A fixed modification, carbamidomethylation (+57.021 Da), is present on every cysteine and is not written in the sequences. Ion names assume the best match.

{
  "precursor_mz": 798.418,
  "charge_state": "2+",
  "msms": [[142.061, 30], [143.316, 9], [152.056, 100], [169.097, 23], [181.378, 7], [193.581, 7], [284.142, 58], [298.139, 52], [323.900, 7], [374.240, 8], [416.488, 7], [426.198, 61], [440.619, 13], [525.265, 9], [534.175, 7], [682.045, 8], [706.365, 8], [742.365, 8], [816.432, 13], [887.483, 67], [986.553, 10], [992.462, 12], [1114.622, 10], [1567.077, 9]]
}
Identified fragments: 374.240 (y3 +NLK) | 816.432 (y7) | 887.483 (y8 +A) | 986.553 (y9 +V) | 1114.622 (y10 +Q) | 706.365 (y13++ +PAE) | 298.139 (int PAE) | 426.198 (int PAEQ) | 525.265 (int PAEQV)
Ranked matches:
- [+42.0106]-AAPAEQVAAEIENLK [90%]
Cleavages seen: 6 of 14 | Protein match: Tryptophan--tRNA ligase, cytoplasmic (wars-1, G5EDY2) | Location: 2-16

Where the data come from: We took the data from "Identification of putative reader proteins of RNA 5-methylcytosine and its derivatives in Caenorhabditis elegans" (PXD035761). This one is from Caenorhabditis elegans. Enzyme used for proteolysis: trypsin. Recorded on Q Exactive. These are deconvoluted peaks, so an ion of higher charge, the precursor included, can appear at its 1+ m/z.